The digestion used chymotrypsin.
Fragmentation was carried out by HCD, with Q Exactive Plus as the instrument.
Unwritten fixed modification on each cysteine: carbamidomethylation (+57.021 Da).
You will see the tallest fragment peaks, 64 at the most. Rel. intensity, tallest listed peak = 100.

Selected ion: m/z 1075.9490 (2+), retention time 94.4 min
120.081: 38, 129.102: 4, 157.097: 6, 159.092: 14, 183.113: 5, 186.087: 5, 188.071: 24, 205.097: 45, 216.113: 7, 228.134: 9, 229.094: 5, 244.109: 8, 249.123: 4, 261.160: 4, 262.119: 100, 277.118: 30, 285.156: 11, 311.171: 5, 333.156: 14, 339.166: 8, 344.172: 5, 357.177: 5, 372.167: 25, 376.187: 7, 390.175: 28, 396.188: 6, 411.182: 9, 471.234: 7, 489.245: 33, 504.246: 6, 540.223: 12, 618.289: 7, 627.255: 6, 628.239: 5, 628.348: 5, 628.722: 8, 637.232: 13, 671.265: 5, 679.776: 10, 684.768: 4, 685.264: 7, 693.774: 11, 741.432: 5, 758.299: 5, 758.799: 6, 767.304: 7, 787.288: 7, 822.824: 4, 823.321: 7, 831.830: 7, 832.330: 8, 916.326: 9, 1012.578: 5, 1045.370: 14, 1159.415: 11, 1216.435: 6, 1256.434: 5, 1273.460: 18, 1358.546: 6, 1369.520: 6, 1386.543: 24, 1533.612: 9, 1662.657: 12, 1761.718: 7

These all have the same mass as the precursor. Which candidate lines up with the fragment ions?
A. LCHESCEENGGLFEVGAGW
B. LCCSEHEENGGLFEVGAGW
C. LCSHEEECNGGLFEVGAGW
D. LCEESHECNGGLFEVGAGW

Answer A: LCHESCEENGGLFEVGAGW. The matched b and y ions number 23 for A, 20 for B, 19 for C and 18 for D.

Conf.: very strong
Assigned peaks:
immonium F 120.081
int VG-CO 129.102
int VG 157.097
immonium W 159.092
int GAG 186.087
y1 205.097
int GGL 228.134
int NGG 229.094
y2-H2O 244.109
int FE-CO 249.123
int LF 261.160
y2 262.119
int FE 277.118
int VGAG 285.156
y3 333.156
int EVGA 357.177
y4-H2O 372.167
int FEV 376.187
y4 390.175
b3 411.182
y5 489.245
b4 540.223
y6 618.289
b5 627.255
b11-NH3^2+ 628.722
b11^2+ 637.232
b12-H2O^2+ 684.768
b12-NH3^2+ 685.264
b12^2+ 693.774
b13-H2O^2+ 758.299
b13-NH3^2+ 758.799
b13^2+ 767.304
b6 787.288
b14-H2O^2+ 822.824
b14-NH3^2+ 823.321
b14^2+ 831.830
b14^2+ iso1 832.330
b7 916.326
b8 1045.370
b9 1159.415
b10 1216.435
b11-NH3 1256.434
b11 1273.460
a12 1358.546
b12-NH3 1369.520
b12 1386.543
b13 1533.612
b14 1662.657
b15 1761.718